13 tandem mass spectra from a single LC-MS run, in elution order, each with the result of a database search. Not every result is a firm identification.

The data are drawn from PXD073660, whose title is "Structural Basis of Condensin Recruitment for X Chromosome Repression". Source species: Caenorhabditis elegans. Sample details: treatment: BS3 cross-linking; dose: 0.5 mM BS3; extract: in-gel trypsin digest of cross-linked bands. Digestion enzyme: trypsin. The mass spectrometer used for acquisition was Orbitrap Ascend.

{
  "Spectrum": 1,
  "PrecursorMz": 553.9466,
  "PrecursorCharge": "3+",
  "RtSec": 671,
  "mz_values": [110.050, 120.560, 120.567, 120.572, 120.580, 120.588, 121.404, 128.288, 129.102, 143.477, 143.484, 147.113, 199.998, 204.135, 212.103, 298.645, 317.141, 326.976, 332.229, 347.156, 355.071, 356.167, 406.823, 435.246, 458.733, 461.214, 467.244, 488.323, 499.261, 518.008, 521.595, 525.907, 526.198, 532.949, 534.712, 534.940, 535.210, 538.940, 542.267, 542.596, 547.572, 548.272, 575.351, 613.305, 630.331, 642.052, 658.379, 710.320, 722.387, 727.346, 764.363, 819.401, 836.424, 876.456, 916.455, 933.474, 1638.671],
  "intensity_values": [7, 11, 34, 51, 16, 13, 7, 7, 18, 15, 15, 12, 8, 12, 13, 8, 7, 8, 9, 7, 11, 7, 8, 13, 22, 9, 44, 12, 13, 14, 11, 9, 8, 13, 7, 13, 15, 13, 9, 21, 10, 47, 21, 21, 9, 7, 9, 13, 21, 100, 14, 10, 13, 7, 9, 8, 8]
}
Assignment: IRNDNNPNM(ox)SGVK(cam)K
ID confidence: 75%
Competing matches: none
Peak annotations:
y1: 147.113
y2: 332.229
y4: 488.323
y5: 575.351
y6: 722.387
y7: 836.424
y8: 933.474
y8 2+: 467.244
b4: 499.261
b5: 613.305
b6: 727.346
y1-H2O: 129.102
y7-NH3: 819.401
y8-NH3: 916.455
y8-CH4SO 2+: 435.246
y8-NH3 2+: 458.733
b5-NH3 2+: 298.645
b6-NH3: 710.320
b8-NH3 2+: 461.214
precursor-NH3 3+: 548.272
int NP: 212.103

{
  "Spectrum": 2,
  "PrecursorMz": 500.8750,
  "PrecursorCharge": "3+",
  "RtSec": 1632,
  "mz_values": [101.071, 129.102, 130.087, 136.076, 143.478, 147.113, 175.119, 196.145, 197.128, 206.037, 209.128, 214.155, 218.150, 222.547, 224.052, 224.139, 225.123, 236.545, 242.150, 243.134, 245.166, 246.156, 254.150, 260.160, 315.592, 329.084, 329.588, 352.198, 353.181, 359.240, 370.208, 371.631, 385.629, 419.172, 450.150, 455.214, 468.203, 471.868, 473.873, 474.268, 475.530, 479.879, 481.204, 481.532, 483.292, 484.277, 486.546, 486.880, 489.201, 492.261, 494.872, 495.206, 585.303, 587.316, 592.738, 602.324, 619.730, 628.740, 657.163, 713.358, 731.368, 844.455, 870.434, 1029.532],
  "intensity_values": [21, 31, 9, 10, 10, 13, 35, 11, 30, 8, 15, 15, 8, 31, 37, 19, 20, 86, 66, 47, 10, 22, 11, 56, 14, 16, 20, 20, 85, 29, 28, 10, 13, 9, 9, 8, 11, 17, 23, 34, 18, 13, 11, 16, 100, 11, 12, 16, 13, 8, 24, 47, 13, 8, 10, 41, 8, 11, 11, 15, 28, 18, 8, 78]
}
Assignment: DRM(ox)GQLEQDIAR, carrying an iron(III) ion in place of three protons (+52.911 Da) at an undetermined site
ID confidence: 90%
Competing matches: none
Peak annotations:
y1: 175.119
y2: 246.156
y3: 359.240
y4: 474.268
y5: 602.324
y6: 731.368
y7: 844.455
y9: 1029.532
b3 2+: 236.545
b5: 657.163
b5 2+: 329.084
b6 2+: 385.629
b7 2+: 450.150
y5-NH3: 585.303
y6-H2O: 713.358
precursor-H2O 3+: 494.872
imm. Q: 101.071

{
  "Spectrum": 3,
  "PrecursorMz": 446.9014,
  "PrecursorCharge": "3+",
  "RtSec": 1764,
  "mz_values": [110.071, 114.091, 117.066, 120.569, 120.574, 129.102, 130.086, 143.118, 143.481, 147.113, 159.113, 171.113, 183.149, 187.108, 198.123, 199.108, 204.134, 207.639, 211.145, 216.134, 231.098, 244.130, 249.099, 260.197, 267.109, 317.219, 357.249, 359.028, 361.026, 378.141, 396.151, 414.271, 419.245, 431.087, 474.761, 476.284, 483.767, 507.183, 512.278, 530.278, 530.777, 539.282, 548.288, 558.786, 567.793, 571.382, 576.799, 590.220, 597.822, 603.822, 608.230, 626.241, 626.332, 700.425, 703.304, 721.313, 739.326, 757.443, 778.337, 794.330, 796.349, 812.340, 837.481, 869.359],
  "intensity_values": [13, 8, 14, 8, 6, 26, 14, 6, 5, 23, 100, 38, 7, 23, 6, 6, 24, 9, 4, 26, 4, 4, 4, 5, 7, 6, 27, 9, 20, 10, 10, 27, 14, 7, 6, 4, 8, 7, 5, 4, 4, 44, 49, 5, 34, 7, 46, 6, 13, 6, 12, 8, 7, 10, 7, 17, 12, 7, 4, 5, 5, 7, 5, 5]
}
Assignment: SVE(cam)EHETLPLK
ID confidence: 35%
Competing matches: SVEE(cam)HETLPLK, 30%; (cam)-SVEEHETLPLK, 10%
Localization is not certain.
Peak annotations (best match):
y1: 147.113
y2: 260.197
y3: 357.249
y5: 571.382
y6: 700.425
y7: 837.481
y7 2+: 419.245
y8 2+: 483.767
y9 2+: 576.799
y10 2+: 626.332
b2: 187.108
b7: 869.359
y1-H2O: 129.102
y1-NH3: 130.086
y8-H2O 2+: 474.761
y9-H2O 2+: 567.793
a2: 159.113
int EHE-H2O: 378.141
int EHE: 396.151
imm. H: 110.071

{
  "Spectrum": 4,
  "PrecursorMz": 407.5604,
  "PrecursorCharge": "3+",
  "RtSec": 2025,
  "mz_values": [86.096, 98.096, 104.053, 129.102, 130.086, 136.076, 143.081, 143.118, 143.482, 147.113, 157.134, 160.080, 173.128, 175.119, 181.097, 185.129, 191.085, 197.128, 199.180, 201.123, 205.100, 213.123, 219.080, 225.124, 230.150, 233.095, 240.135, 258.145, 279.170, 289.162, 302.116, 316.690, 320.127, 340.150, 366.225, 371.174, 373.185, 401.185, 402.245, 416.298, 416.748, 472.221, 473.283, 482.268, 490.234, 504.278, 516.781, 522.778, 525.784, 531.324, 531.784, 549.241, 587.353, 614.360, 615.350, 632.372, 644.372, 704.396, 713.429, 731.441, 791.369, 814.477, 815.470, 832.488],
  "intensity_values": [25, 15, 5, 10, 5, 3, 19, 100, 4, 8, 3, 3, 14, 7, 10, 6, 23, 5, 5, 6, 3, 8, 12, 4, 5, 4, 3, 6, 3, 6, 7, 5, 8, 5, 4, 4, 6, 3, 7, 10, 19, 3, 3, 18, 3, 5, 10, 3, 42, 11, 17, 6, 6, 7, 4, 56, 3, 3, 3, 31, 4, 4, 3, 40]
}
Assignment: (cam)-ISMTVTDRIK
ID confidence: 85%
Competing matches: none
Mods: carbamidomethylation on the N-terminus
Chemical formula: C51H93N15O17S
Mass error: -0.1 ppm
Backbone bonds with an ion: 8 of 9
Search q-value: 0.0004
Peak annotations:
y1: 147.113
y3: 416.298
y4: 531.324
y5: 632.372
y5 2+: 316.690
y6: 731.441
y6 2+: 366.225
y7: 832.488
y7 2+: 416.748
y8 2+: 482.268
y9 2+: 525.784
b2: 258.145
b4: 490.234
y1-H2O: 129.102
y1-NH3: 130.086
y5-H2O: 614.360
y5-NH3: 615.350
y6-H2O: 713.429
y7-H2O: 814.477
y7-NH3: 815.470
y9-H2O 2+: 516.781
b2-H2O: 240.135
b3-H2O: 371.174
b4-H2O: 472.221
a1: 143.118
a2: 230.150
int TV-CO: 173.128
int SM-CO: 191.085
int TV: 201.123
int MT-CO: 205.100
int SM: 219.080
int MT: 233.095
int SMT-H2O: 302.116
int SMT: 320.127
int TDR: 373.185
imm. L/I: 86.096
imm. M: 104.053

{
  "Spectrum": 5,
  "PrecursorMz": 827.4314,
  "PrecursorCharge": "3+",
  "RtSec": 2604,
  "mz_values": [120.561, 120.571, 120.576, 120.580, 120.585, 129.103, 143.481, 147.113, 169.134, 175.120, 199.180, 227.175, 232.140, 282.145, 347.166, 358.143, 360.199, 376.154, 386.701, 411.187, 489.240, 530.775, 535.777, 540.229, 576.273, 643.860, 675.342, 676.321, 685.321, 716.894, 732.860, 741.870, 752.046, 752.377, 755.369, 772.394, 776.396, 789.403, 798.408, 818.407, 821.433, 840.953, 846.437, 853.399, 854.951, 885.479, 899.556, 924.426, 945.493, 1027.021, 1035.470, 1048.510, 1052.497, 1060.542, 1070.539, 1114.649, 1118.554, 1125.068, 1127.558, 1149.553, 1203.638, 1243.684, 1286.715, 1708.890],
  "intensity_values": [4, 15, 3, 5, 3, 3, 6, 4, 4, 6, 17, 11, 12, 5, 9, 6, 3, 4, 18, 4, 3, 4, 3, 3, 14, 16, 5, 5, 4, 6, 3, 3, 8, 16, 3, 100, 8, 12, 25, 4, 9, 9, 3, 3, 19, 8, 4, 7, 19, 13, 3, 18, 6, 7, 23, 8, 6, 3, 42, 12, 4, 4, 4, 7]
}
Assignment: unidentified

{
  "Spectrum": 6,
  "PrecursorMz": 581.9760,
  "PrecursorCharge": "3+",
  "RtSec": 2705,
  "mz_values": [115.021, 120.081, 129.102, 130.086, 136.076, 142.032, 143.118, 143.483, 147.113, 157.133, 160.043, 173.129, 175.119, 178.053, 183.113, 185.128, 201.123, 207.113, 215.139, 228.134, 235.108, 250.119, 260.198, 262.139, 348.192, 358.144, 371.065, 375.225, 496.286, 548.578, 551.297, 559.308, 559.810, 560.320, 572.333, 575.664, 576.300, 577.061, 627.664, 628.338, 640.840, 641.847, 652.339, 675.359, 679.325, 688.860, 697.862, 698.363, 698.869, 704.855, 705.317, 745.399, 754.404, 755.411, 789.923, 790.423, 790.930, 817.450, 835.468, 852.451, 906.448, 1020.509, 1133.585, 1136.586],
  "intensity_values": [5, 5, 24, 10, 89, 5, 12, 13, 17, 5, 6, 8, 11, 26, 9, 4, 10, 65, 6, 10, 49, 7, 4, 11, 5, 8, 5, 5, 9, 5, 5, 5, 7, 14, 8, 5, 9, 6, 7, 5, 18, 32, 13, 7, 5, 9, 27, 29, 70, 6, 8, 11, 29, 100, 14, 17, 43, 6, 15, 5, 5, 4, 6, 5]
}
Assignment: YALNYQRPPLH(ox)IDK
ID confidence: 35%
Competing matches: YALNYQRP(ox)PLHIDK, 20%; YALNYQRPP(ox)LHIDK, 20%
Localization is not certain.
Peak annotations (best match):
y1: 147.113
y2: 262.139
y3: 375.225
y7: 835.468
y8 2+: 496.286
y9 2+: 560.320
y10 2+: 641.847
y11 2+: 698.869
y12 2+: 755.411
y13 2+: 790.930
b2: 235.108
b3: 348.192
y1-H2O: 129.102
y1-NH3: 130.086
y7-H2O: 817.450
a2: 207.113
precursor-NH3 3+: 576.300
int AL-CO: 157.133
int AL: 185.128
int LN: 228.134
imm. Y: 136.076

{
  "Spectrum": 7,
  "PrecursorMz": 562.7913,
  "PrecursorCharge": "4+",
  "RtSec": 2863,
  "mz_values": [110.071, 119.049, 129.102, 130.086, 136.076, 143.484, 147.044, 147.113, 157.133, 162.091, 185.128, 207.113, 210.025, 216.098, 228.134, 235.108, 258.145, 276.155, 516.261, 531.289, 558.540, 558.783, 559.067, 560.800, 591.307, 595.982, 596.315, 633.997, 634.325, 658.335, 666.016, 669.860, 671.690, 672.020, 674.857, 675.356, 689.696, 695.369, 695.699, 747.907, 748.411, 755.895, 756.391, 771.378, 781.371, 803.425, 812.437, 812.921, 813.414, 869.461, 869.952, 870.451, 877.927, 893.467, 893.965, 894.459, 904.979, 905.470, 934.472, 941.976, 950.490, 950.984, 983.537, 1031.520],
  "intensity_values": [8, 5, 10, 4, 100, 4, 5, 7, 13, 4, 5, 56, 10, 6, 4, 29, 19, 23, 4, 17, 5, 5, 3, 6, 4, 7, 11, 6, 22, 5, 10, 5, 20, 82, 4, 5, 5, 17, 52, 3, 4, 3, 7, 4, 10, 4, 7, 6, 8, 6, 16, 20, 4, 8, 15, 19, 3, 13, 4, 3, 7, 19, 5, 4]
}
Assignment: YALNYQ(deam)RPPLHIDKFDEK
ID confidence: 65%
Competing matches: YALN(deam)YQRPPLHIDKFDEK, 20%
Localization is not certain.
Peak annotations (best match):
y1: 147.113
y2: 276.155
y6: 781.371
y7: 894.459
y8: 1031.520
y8 2+: 516.261
y11 2+: 669.860
y12 2+: 747.907
y13 2+: 812.437
y14 2+: 893.965
y14 3+: 596.315
y15 2+: 950.984
y15 3+: 634.325
y16 3+: 672.020
y17 3+: 695.699
b2: 235.108
b16 3+: 658.335
y1-H2O: 129.102
y1-NH3: 130.086
y2-H2O: 258.145
y13-H2O 2+: 803.425
y15-H2O 2+: 941.976
a2: 207.113
precursor-NH3 4+: 558.540
int AL-CO: 157.133
int AL: 185.128
int LN: 228.134
imm. H: 110.071
imm. Y: 136.076
y12 2+ 13C: 748.411

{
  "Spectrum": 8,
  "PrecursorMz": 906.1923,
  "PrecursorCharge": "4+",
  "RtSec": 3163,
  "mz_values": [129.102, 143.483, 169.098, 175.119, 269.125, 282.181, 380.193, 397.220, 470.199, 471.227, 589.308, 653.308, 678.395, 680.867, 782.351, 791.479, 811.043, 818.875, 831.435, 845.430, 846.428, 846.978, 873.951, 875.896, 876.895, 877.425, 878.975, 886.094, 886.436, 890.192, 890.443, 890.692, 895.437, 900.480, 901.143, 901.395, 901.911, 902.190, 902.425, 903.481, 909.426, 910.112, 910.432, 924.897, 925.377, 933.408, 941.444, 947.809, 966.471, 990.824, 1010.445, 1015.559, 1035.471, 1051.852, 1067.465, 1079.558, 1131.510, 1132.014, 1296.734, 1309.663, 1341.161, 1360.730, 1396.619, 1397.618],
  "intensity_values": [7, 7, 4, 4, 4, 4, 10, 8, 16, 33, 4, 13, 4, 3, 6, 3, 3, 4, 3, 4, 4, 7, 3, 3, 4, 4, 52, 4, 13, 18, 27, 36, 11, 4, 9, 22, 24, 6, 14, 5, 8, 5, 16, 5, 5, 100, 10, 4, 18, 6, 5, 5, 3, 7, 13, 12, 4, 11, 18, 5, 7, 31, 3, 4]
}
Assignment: none found

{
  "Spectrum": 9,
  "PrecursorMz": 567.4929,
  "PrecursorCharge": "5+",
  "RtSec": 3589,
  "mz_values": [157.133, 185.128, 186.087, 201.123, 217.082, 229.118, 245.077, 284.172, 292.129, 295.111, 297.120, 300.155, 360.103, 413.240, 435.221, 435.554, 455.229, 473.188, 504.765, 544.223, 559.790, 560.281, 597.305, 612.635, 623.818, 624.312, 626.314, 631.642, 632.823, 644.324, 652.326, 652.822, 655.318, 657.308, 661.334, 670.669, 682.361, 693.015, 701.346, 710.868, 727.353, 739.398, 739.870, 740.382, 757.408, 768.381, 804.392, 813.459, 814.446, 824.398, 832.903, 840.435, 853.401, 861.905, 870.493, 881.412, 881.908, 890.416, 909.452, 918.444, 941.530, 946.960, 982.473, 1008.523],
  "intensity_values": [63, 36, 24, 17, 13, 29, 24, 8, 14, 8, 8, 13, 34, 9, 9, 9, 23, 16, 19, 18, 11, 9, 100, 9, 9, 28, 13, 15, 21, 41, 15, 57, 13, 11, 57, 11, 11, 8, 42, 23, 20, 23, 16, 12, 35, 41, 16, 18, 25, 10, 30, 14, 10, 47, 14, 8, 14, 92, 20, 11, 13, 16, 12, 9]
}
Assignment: AGLSSIDLLALDEDVQGQVSESH(cam)KHK
ID confidence: 30%
Competing matches: AGLSSIDLLALDEDVQGQVSESHK(cam)HK, 30%; AGLSSIDLLALDEDVQGQVSE(cam)SHKHK, 10%
Localization is not certain.
Peak annotations (best match):
y2: 284.172
y7: 909.452
y7 2+: 455.229
y8: 1008.523
y8 2+: 504.765
y10 2+: 597.305
y11 2+: 661.334
y12 2+: 710.868
y13 2+: 768.381
y14 2+: 832.903
y15 2+: 890.416
y16 2+: 946.960
y16 3+: 631.642
y17 2+: 982.473
y17 3+: 655.318
y18 3+: 693.015
b7: 644.324
b8: 757.408
b9: 870.493
b10: 941.530
y9-H2O 2+: 559.790
y9-NH3 2+: 560.281
y11-H2O 2+: 652.326
y11-NH3 2+: 652.822
y15-H2O 2+: 881.412
y15-NH3 2+: 881.908
b7-H2O: 626.314
b8-H2O: 739.398
int LA-CO: 157.133
int LA: 185.128
int QG: 186.087
int LS: 201.123
int SE: 217.082
int ID: 229.118
int DE: 245.077
int ALD: 300.155
int DED: 360.103
int DLLA: 413.240
int LDED: 473.188

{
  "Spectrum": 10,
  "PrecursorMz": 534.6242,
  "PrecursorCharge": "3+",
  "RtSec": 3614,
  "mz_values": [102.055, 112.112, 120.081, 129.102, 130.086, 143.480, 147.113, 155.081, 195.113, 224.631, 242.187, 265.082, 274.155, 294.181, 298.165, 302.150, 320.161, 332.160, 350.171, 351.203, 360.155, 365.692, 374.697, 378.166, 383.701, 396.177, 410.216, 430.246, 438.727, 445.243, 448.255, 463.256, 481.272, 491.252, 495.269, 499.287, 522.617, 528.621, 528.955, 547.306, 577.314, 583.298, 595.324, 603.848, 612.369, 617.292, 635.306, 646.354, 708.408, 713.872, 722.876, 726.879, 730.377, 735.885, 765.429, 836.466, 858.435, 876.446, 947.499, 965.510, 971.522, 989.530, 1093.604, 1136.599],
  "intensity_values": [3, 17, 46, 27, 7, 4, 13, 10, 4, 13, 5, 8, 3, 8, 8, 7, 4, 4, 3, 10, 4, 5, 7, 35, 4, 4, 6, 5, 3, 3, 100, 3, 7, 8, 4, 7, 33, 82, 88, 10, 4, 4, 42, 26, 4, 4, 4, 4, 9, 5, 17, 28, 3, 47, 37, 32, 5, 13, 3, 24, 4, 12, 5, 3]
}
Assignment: LH(ox)ELKEAGLFPGFK
ID confidence: 40%
Competing matches: none
Peak annotations:
y1: 147.113
y2: 294.181
y3: 351.203
y4: 448.255
y4 2+: 224.631
y5: 595.324
y5 2+: 298.165
y6: 708.408
y7: 765.429
y8: 836.466
y9: 965.510
y10: 1093.604
y10 2+: 547.306
y11 2+: 603.848
y1-H2O: 129.102
y1-NH3: 130.086
y4-H2O: 430.246
y9-H2O: 947.499
y13-H2O 2+: 735.885
b8-H2O 2+: 438.727
b9-H2O 2+: 495.269
b10-H2O: 1136.599
precursor-H2O 3+: 528.621
precursor-NH3 3+: 528.955
int PG: 155.081
int LK: 242.187
int FPG: 302.150
imm. E: 102.055
imm. F: 120.081

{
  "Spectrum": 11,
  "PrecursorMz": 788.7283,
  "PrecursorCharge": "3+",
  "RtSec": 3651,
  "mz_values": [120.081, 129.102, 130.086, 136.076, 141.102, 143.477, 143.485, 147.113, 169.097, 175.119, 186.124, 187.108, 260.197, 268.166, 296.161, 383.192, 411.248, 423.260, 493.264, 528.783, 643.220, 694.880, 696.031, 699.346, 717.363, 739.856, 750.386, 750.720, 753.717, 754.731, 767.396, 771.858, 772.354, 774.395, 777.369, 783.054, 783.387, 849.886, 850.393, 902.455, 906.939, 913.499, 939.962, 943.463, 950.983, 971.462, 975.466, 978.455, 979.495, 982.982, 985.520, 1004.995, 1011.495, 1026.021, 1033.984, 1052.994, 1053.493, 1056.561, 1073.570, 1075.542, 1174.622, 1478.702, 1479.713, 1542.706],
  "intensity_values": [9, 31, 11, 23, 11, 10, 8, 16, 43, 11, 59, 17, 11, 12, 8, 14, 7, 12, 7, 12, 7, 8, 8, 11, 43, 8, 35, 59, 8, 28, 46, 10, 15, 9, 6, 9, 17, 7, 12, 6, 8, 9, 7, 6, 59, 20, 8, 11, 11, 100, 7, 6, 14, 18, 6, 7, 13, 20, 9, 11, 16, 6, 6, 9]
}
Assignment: DVK(cam)PM(ox)SQQFRDFFIEYLK
ID confidence: 35%
Competing matches: none
Peak annotations:
y1: 147.113
y2: 260.197
y3: 423.260
y15 2+: 982.982
y16 2+: 1075.542
y16 3+: 717.363
y17 3+: 750.386
b13 2+: 850.393
b14 2+: 906.939
b15 2+: 971.462
b16 2+: 1052.994
y1-H2O: 129.102
y1-NH3: 130.086
y15-CH4SO 2+: 950.983
b3-NH3: 383.192
a2: 187.108
precursor-CH4SO 3+: 767.396
precursor-NH3 3+: 783.054
imm. F: 120.081
imm. Y: 136.076
y17 3+ 13C: 750.720
precursor-NH3 3+ 13C: 783.387
b16 2+ 13C: 1053.493

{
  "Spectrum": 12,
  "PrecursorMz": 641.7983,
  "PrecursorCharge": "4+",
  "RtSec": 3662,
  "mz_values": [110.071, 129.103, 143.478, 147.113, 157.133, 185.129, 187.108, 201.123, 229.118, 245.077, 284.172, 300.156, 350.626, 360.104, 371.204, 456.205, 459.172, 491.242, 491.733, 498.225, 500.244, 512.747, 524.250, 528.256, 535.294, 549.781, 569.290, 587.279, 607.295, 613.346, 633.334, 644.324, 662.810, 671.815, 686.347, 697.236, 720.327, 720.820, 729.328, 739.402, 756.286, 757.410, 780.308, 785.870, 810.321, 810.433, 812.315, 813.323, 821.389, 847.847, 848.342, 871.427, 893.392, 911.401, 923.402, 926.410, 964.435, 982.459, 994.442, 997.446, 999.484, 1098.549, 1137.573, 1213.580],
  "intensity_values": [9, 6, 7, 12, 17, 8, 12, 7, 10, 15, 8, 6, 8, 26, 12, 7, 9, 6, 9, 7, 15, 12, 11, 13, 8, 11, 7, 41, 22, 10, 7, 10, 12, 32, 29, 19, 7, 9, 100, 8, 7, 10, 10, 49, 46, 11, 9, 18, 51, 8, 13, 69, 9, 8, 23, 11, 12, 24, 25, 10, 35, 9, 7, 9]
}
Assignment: AGLSSIDLLALDEDVQGQVSESHK and an iron(III) ion in place of three protons (+52.911 Da), position not fixed by the fragments
ID confidence: 90%
Competing matches: none
Peak annotations:
y1: 147.113
y2: 284.172
y3: 371.204
y4: 500.244
y5: 587.279
y6: 686.347
y8: 871.427
y9: 999.484
y10: 1098.549
y10 2+: 549.781
y11: 1213.580
y11 2+: 607.295
y12 2+: 671.815
y13 2+: 729.328
y14 2+: 785.870
y14 3+: 524.250
y15 2+: 821.389
b7: 697.236
b8: 810.321
b9: 923.402
b10: 994.442
y1-H2O: 129.103
y9-NH3: 982.459
y9-H2O 2+: 491.242
y9-NH3 2+: 491.733
y12-H2O 2+: 662.810
y13-H2O 2+: 720.327
y13-NH3 2+: 720.820
int LA-CO: 157.133
int LA: 185.129
int VS: 187.108
int LS: 201.123
int LD: 229.118
int DE: 245.077
int ALD: 300.156
int DED: 360.104
int DEDV: 459.172
imm. H: 110.071

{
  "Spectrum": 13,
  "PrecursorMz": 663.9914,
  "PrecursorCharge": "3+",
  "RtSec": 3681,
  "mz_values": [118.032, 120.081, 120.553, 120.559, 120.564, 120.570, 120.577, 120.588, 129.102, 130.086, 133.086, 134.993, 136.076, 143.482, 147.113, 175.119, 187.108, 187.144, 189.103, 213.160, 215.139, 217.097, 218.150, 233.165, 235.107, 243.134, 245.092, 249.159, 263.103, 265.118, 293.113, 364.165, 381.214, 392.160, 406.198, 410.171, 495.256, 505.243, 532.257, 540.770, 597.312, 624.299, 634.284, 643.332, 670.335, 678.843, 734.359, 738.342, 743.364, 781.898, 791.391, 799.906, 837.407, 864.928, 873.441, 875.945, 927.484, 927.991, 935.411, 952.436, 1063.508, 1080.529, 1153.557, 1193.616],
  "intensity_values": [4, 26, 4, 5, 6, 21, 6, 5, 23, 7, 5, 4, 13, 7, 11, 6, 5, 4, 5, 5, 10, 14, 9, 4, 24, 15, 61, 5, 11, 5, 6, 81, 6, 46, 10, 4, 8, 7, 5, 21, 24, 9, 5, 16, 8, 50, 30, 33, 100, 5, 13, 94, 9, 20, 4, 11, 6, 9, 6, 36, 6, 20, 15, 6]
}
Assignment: D(-h2o)FFIEYLKDVNENYAK
ID confidence: 90%
Competing matches: none
Mods: dehydration on D1
Chemical formula: C94H132N20O28
Mass error: +0.2 ppm
Backbone bonds with an ion: 14 of 15
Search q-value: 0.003
Peak annotations:
y1: 147.113
y2: 218.150
y3: 381.214
y4: 495.256
y5: 624.299
y6: 738.342
y7: 837.407
y8: 952.436
y9: 1080.529
y9 2+: 540.770
y10: 1193.616
y10 2+: 597.312
y11 2+: 678.843
y12 2+: 743.364
y13 2+: 799.906
y14 2+: 873.441
b2: 245.092
b3: 392.160
b4: 505.243
b5: 634.284
b9: 1153.557
y1-H2O: 129.102
y1-NH3: 130.086
y8-NH3: 935.411
y9-NH3: 1063.508
y9-NH3 2+: 532.257
y11-NH3 2+: 670.335
y12-H2O 2+: 734.359
y13-NH3 2+: 791.391
y14-NH3 2+: 864.928
a2: 217.097
a3: 364.165
int IE-CO: 215.139
int YA: 235.107
int IE: 243.134
int EY-CO: 265.118
int EY: 293.113
int IEY: 406.198
imm. F: 120.081
imm. Y: 136.076